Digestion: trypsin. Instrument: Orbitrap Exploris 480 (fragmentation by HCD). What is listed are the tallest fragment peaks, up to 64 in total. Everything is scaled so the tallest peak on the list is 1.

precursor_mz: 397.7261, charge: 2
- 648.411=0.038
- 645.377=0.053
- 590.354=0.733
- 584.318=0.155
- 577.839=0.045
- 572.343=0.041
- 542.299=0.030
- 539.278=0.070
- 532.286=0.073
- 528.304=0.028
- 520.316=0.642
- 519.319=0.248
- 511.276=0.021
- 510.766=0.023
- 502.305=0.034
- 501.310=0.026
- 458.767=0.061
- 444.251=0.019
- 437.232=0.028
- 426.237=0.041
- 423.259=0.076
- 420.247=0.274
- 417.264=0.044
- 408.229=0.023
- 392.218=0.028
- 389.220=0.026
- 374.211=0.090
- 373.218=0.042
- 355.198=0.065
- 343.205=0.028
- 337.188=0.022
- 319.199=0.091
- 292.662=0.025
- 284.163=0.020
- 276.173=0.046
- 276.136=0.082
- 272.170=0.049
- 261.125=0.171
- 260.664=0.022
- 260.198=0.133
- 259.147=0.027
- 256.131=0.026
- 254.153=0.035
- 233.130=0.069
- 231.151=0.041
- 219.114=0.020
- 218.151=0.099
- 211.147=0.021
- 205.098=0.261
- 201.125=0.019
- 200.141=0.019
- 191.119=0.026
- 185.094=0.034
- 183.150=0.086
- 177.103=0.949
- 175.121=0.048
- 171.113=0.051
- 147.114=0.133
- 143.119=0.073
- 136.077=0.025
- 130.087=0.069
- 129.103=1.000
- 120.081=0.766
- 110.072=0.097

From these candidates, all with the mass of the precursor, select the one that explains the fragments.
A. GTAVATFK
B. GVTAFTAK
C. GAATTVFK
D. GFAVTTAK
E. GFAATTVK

GFAVTTAK (D). How many b and y ions match? 1 for A, 3 for B, 1 for C, 8 for D and 5 for E.

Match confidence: 99%
Peak annotations: 147.114 (y1), 218.151 (y2), 319.199 (y3), 420.247 (y4), 519.319 (y5), 590.354 (y6), 205.098 (b2), 276.136 (b3), 129.103 (y1-H2O), 130.087 (y1-NH3), 200.141 (y2-H2O), 201.125 (y2-NH3), 501.310 (y5-H2O), 572.343 (y6-H2O), 177.103 (a2), 143.119 (internal AV-CO), 171.113 (internal AV), 191.119 (internal FA-CO), 219.114 (internal FA), 120.081 (imm F)